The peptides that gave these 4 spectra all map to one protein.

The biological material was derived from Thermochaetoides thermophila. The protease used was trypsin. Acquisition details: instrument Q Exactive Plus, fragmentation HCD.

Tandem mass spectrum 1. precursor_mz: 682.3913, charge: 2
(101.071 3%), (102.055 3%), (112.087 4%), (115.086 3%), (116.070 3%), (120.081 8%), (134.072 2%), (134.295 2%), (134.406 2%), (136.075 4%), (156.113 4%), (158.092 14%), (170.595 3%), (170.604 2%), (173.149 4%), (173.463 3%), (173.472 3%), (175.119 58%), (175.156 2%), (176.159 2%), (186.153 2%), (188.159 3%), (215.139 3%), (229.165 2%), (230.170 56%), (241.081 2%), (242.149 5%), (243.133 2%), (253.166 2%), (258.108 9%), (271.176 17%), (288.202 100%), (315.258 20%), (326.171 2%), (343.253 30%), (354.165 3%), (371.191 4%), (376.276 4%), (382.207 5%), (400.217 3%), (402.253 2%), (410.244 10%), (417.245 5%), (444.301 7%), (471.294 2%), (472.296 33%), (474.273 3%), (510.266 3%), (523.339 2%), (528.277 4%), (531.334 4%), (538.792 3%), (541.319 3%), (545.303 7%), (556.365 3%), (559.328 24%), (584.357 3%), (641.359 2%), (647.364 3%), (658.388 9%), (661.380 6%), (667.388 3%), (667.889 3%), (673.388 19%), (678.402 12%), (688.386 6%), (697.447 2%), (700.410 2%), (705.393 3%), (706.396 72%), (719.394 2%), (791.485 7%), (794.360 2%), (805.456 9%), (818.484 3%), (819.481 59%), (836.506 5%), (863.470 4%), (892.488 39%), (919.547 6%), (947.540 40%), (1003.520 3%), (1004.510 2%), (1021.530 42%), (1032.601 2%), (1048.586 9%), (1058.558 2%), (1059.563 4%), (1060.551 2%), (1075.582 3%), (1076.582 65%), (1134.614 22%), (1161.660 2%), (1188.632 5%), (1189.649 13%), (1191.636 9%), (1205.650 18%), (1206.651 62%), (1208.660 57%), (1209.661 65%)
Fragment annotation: 175.119 [y1 +R], 288.202 [y2 +L], 417.245 [y3 +E], 545.303 [y4 +Q], 658.388 [y5 +L], 805.456 [y6 +F], 892.488 [y7 +S], 1021.530 [y8 +E], 343.253 [b1 +(tmt)-L], 472.296 [b2 +E], 559.328 [b3 +S], 706.396 [b4 +F], 819.481 [b5 +L], 947.540 [b6 +Q], 1076.582 [b7 +E], 158.092 [y1-17], 271.176 [y2-17], 400.217 [y3-17], 528.277 [y4-17], 641.359 [y5-17], 1003.520 [y8-18], 1004.510 [y8-17], 541.319 [b3-18], 688.386 [b4-18], 1059.563 [b7-17], 315.258 [a1], 444.301 [a2], 531.334 [a3], 678.402 [a4], 791.485 [a5], 919.547 [a6], 1048.586 [a7], 673.388 [p-18^2], 215.139 [int(EL-28)], 242.149 [int(LQ)], 243.133 [int(EL)], 258.108 [int(QE)], 371.191 [int(LQE)], 101.071 [immonium Q], 102.055 [immonium E], 112.087 [immonium R-17], 120.081 [immonium F], 230.170 [whole tag]
Possible sequences:
1) (tmt)-LESFLQELR (prob. 99%)

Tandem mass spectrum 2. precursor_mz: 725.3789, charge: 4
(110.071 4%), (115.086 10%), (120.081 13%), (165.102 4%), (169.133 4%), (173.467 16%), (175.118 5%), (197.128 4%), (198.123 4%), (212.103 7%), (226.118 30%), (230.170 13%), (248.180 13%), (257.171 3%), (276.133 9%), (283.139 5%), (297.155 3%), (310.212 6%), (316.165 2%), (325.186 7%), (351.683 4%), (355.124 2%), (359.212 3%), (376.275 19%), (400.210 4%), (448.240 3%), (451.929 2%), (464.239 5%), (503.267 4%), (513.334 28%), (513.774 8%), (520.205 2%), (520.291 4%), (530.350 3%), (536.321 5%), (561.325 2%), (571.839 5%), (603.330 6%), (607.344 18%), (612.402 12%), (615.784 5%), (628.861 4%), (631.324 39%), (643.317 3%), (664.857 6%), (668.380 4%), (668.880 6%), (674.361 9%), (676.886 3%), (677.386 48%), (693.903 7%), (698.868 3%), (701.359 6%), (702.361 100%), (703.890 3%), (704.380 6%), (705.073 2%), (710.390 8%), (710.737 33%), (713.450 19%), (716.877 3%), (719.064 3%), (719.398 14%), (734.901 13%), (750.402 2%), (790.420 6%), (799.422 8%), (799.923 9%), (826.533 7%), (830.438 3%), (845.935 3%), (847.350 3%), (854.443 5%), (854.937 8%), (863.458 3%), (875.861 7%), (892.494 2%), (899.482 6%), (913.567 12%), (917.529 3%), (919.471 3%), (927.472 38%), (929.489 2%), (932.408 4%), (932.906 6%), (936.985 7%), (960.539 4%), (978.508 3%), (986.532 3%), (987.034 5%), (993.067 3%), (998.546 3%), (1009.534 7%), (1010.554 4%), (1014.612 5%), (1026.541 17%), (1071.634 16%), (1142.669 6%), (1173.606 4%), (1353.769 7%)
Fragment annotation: 376.275 [y1 +K(tmt)], 513.334 [y2 +H], 257.171 [y2^2], 612.402 [y3 +V], 713.450 [y4 +T], 826.533 [y5 +L], 913.567 [y6 +S], 1014.612 [y7 +T], 1071.634 [y8 +G], 536.321 [y8^2], 1142.669 [y9 +A], 571.839 [y9^2], 628.861 [y10^2 +N], 1353.769 [y11 +P], 677.386 [y11^2], 451.929 [y11^3], 734.901 [y12^2 +D], 863.458 [y14^2 +QE], 936.985 [y15^2 +F], 359.212 [b1 +(tmt)-E], 503.267 [b3 +SG], 631.324 [b4 +Q], 702.361 [b5 +A], 927.472 [b7 +PQ], 1026.541 [b8 +V], 1173.606 [b9 +F], 668.380 [y11-18^2], 668.880 [y11-17^2], 790.420 [y13-18^2], 854.443 [y14-18^2], 854.937 [y14-17^2], 603.330 [a4], 899.482 [a7], 998.546 [a8], 198.123 [int(PQ-28)], 212.103 [int(PN)], 226.118 [int(PQ)], 276.133 [int(FQ)], 283.139 [int(PNA)], 297.155 [int(QAP)], 325.186 [int(PQV)], 520.205 [int(FQED)], 110.071 [immonium H], 120.081 [immonium F], 230.170 [whole tag]
Possible sequences:
1) (tmt)-ESGQAPQVFQEDPNAGTSLTVHK(tmt) (prob. 99%)

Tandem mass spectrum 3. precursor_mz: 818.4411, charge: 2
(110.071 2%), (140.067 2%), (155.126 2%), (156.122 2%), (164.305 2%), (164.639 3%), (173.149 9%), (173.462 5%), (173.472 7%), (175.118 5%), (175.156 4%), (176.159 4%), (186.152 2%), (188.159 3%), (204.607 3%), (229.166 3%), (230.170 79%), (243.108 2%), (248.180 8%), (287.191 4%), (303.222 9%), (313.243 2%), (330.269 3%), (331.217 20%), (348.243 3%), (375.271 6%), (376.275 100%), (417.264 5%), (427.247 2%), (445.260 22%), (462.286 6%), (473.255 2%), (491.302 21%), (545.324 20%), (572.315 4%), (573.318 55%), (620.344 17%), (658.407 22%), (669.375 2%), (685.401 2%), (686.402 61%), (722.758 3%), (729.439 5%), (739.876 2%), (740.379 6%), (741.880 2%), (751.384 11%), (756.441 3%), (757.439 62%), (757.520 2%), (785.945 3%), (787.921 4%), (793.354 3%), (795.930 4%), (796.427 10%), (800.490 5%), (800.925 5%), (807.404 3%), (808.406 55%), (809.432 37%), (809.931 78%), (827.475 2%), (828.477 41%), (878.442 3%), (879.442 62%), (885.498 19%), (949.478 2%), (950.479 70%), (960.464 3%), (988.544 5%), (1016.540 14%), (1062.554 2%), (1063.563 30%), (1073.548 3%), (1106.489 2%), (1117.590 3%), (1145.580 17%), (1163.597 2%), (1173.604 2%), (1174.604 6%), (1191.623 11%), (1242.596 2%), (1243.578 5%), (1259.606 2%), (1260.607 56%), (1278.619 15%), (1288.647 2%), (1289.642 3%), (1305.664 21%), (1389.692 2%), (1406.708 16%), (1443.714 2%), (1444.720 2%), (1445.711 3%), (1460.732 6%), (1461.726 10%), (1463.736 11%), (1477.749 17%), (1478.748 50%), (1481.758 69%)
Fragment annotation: 376.275 [y1 +K(tmt)], 491.302 [y2 +D], 620.344 [y3 +E], 751.384 [y4 +M], 808.406 [y5 +G], 879.442 [y6 +A], 950.479 [y7 +A], 1063.563 [y8 +L], 1191.623 [y9 +Q], 1305.664 [y10 +N], 331.217 [b1 +(tmt)-T], 445.260 [b2 +N], 573.318 [b3 +Q], 686.402 [b4 +L], 757.439 [b5 +A], 828.477 [b6 +A], 885.498 [b7 +G], 1016.540 [b8 +M], 1145.580 [b9 +E], 1260.607 [b10 +D], 1173.604 [y9-18], 1174.604 [y9-17], 1288.647 [y10-17], 427.247 [b2-18], 669.375 [b4-17], 1242.596 [b10-18], 1243.578 [b10-17], 303.222 [a1], 417.264 [a2], 545.324 [a3], 658.407 [a4], 729.439 [a5], 988.544 [a8], 1117.590 [a9], 809.432 [p-18^2], 809.931 [p-17^2], 243.108 [int(NQ)], 230.170 [whole tag], 1289.642 [y10-17 13C]
Possible sequences:
1) (tmt)-TNQLAAGMEDK(tmt) (prob. 99%)

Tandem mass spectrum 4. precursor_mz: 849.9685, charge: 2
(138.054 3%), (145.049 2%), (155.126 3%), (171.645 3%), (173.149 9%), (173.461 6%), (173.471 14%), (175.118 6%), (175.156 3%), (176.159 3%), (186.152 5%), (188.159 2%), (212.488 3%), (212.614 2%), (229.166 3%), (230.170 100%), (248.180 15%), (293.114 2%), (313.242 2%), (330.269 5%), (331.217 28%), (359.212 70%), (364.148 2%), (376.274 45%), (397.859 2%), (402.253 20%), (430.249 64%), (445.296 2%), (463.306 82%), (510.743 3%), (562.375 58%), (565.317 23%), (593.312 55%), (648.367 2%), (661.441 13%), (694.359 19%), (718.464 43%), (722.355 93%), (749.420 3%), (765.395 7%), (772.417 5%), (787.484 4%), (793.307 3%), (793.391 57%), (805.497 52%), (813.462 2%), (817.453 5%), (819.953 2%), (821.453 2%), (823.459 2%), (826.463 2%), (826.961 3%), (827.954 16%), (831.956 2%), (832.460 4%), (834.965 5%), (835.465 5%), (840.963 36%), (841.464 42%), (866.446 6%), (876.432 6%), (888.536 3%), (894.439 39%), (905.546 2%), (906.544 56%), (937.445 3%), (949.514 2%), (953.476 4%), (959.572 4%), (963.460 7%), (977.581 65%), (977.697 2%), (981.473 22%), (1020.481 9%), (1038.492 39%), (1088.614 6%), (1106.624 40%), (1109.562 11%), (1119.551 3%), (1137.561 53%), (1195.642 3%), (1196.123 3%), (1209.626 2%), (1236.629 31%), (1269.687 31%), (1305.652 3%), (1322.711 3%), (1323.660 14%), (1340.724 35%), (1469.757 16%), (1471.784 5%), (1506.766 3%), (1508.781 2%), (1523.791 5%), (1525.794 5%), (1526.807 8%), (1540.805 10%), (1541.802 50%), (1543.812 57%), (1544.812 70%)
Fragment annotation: 376.274 [y1 +K(tmt)], 463.306 [y2 +S], 562.375 [y3 +V], 661.441 [y4 +V], 718.464 [y5 +G], 805.497 [y6 +S], 906.544 [y7 +T], 977.581 [y8 +A], 1106.624 [y9 +E], 1269.687 [y10 +Y], 1340.724 [y11 +A], 359.212 [b1 +(tmt)-E], 430.249 [b2 +A], 593.312 [b3 +Y], 722.355 [b4 +E], 793.391 [b5 +A], 894.439 [b6 +T], 981.473 [b7 +S], 1038.492 [b8 +G], 1137.561 [b9 +V], 1236.629 [b10 +V], 1323.660 [b11 +S], 445.296 [y2-18], 787.484 [y6-18], 888.536 [y7-18], 959.572 [y8-18], 1088.614 [y9-18], 1322.711 [y11-18], 876.432 [b6-18], 963.460 [b7-18], 1020.481 [b8-18], 1119.551 [b9-18], 1305.652 [b11-18], 331.217 [a1], 402.253 [a2], 565.317 [a3], 694.359 [a4], 765.395 [a5], 866.446 [a6], 953.476 [a7], 1109.562 [a9], 840.963 [p-18^2], 293.114 [int(YE)], 364.148 [int(AYE)], 230.170 [whole tag], 841.464 [p-18^2 13C]
Possible sequences:
1) (tmt)-EAYEATSGVVSK(tmt) (prob. 99%)

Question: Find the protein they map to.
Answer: Mitochondrial import inner membrane translocase subunit TIM44 (CTHT_0056450, G0SC98, Chaetomium thermophilum).

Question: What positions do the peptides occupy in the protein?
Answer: EAYEATSGVVSK (184-195), ESGQAPQVFQEDPNAGTSLTVHK (285-307), LESFLQELR (378-386), TNQLAAGMEDK (474-484).

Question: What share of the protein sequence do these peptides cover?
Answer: covered=55; length=522 residues; coverage=11%